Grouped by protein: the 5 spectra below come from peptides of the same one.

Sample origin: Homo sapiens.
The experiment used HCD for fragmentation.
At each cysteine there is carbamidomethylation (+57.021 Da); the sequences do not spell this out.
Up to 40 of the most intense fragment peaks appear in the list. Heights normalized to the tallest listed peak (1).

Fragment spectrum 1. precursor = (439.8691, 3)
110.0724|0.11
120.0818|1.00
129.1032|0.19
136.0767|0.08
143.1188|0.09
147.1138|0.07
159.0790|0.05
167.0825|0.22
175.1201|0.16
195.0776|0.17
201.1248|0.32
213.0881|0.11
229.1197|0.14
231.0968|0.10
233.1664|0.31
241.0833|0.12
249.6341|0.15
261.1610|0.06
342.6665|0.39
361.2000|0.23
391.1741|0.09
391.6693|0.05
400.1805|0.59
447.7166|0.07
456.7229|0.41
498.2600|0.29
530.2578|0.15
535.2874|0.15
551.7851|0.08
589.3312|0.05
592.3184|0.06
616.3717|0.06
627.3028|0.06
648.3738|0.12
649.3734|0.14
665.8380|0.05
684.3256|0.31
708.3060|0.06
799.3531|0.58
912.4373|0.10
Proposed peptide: EEFLDGEHWR (confidence 99%)
What each peak is: 110.07 immonium H, 120.08 immonium F, 175.12 y1, 201.12 internal LD-CO, 229.12 internal LD, 231.10 a2, 233.17 internal FL-CO, 241.08 b2-H2O, 249.63 y3^2+, 261.16 internal FL, 342.67 y5^2+, 361.20 y2, 391.17 y6-H2O^2+, 391.67 y6-NH3^2+, 400.18 y6^2+, 447.72 y7-H2O^2+, 456.72 y7^2+, 498.26 y3, 530.26 y8^2+, 627.30 y4, 684.33 y5, 799.35 y6, 912.44 y7

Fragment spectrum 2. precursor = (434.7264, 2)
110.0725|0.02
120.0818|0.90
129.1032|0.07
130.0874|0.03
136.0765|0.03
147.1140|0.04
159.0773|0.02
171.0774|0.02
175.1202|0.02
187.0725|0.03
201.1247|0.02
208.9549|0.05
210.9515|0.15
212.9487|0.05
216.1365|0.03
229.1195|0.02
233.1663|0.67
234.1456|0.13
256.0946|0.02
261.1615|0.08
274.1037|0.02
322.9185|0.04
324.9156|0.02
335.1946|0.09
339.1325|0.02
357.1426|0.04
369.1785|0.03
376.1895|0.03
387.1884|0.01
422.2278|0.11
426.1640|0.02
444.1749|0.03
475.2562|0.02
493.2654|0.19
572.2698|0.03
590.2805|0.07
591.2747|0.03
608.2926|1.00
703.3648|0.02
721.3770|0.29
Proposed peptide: FLDASTSK (confidence 99%)
What each peak is: 120.08 immonium F, 129.10 y1-H2O, 130.09 y1-NH3, 147.11 y1, 159.08 internal AS, 187.07 internal DA, 201.12 internal LD-CO, 216.14 y2-H2O, 229.12 internal LD, 233.17 a2, 234.15 y2, 256.09 internal DAS-H2O, 261.16 b2, 274.10 internal DAS, 335.19 y3, 376.19 b3, 387.19 internal LDAS, 422.23 y4, 475.26 y5-H2O, 493.27 y5, 590.28 y6-H2O, 608.29 y6, 703.36 y7-H2O, 721.38 y7

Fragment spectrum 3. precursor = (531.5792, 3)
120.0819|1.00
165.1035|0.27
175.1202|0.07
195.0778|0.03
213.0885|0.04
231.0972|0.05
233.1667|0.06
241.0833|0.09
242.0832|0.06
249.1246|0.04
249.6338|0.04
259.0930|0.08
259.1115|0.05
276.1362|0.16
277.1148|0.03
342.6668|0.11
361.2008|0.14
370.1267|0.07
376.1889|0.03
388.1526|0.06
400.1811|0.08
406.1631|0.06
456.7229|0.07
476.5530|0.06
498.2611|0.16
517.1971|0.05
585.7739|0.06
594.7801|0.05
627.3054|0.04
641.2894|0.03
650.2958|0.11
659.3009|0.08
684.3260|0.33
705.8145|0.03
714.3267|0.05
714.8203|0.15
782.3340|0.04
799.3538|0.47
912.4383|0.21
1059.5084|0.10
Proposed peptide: FQEEFLDGEHWR (confidence 99%)
What each peak is: 120.08 immonium F, 175.12 y1, 231.10 internal EE-CO, 241.08 internal EE-H2O, 249.63 y3^2+, 259.09 internal EE, 259.11 b2-NH3, 276.14 b2, 342.67 y5^2+, 361.20 y2, 376.19 internal FLD, 388.15 b3-NH3, 400.18 y6^2+, 406.16 internal EEF, 456.72 y7^2+, 498.26 y3, 517.20 b4-NH3, 585.77 y9-H2O^2+, 594.78 y9^2+, 627.31 y4, 650.30 y10-H2O^2+, 659.30 y10^2+, 684.33 y5, 714.33 y11-H2O^2+, 714.82 y11-NH3^2+, 782.33 y6-NH3, 799.35 y6, 912.44 y7, 1059.51 y8

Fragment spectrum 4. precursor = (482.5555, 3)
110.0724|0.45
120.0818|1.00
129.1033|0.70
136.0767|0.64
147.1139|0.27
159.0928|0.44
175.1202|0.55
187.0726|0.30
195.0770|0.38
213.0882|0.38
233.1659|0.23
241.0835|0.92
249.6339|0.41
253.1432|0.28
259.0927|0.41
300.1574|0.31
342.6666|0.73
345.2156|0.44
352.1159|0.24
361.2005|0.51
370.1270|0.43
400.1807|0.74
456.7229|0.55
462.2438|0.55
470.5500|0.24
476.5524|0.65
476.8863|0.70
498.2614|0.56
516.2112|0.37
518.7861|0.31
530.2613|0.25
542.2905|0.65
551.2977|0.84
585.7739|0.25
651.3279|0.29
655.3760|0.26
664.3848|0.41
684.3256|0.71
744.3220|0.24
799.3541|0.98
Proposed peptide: QEEFLDGEHWR (confidence 99%)
What each peak is: 110.07 immonium H, 120.08 immonium F, 159.09 immonium W, 175.12 y1, 187.07 internal GE, 241.08 b2-NH3, 249.63 y3^2+, 259.09 internal EE, 342.67 y5^2+, 361.20 y2, 370.13 b3-NH3, 400.18 y6^2+, 456.72 y7^2+, 476.55 p-H2O^3+, 476.89 p-H2O^3+ iso1, 498.26 y3, 516.21 b4-H2O, 530.26 y8^2+, 585.77 y9-H2O^2+, 684.33 y5, 744.32 b6-H2O, 799.35 y6

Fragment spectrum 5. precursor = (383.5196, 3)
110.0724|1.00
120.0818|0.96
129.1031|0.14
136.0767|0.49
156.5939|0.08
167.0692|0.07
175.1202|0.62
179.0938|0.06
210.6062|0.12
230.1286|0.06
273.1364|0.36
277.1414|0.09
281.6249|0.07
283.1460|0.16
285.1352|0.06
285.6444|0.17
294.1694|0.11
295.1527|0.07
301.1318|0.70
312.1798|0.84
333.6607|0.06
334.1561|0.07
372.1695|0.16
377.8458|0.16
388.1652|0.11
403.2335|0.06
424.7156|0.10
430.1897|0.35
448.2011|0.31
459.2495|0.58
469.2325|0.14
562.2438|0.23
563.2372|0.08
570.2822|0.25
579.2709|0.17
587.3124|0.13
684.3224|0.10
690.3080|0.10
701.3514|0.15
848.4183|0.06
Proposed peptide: HYFNQFHR (confidence 99%)
What each peak is: 110.07 immonium H, 120.08 immonium F, 136.08 immonium Y, 156.59 y2^2+, 175.12 y1, 230.13 y3^2+, 273.14 a2, 281.62 b4^2+, 285.14 internal FH, 285.64 y4-NH3^2+, 294.17 y2-H2O, 295.15 y2-NH3, 301.13 b2, 312.18 y2, 377.85 p-NH3^3+, 424.72 y6^2+, 430.19 b3-H2O, 448.20 b3, 459.25 y3, 562.24 b4, 570.28 y4-NH3, 587.31 y4, 684.32 y5-NH3, 690.31 b5, 701.35 y5, 848.42 y6

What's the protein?
Calreticulin-3 (CALR3, Q96L12).

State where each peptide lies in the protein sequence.
FQEEFLDGEHWR (23-34), QEEFLDGEHWR (24-34), EEFLDGEHWR (25-34), FLDASTSK (232-239), HYFNQFHR (373-380).

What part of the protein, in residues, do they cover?
The protein has 384 residues and they cover 28 of them (7%).